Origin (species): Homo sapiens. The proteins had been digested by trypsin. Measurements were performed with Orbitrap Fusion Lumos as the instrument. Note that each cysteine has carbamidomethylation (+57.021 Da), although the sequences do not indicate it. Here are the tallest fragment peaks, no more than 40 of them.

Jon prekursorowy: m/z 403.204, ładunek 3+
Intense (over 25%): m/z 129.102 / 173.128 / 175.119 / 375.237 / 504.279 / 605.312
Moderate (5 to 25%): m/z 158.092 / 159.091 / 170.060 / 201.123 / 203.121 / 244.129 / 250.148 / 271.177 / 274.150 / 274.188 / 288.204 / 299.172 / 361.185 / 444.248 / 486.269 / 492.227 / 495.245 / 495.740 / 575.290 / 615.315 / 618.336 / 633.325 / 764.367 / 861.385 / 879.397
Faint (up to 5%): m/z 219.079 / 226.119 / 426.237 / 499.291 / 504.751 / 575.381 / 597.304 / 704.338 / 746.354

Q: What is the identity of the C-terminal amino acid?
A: Arginine [R].

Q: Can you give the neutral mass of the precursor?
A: Taking the proton mass 1.00728 off the m/z and then multiplying by 3 gives 1206.590 Da.

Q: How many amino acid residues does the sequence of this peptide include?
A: Peptide length = 10 residues.

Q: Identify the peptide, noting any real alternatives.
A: SLKDMEESIR
Certainty: near certain, 99%

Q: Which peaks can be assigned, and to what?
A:
- 173.128: a2
- 375.237: y3
- 504.279: y4
- 175.119: y1
- 879.397: y7
- 444.248: b4
- 201.123: b2
- 633.325: y5
- 486.269: y4-H2O
- 288.204: y2
- 575.290: b5
- 764.367: y6
- 861.385: y7-H2O
- 615.315: y5-H2O
- 495.740: y8-NH3²⁺
- 495.245: y8-H2O²⁺
- 158.092: y1-NH3
- 244.129: y4-NH3²⁺
- 271.177: y2-NH3
- 704.338: b6
- 426.237: b4-H2O
- 746.354: y6-H2O

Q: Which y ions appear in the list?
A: y1, y2, y3, y4, y5, y6 and y7.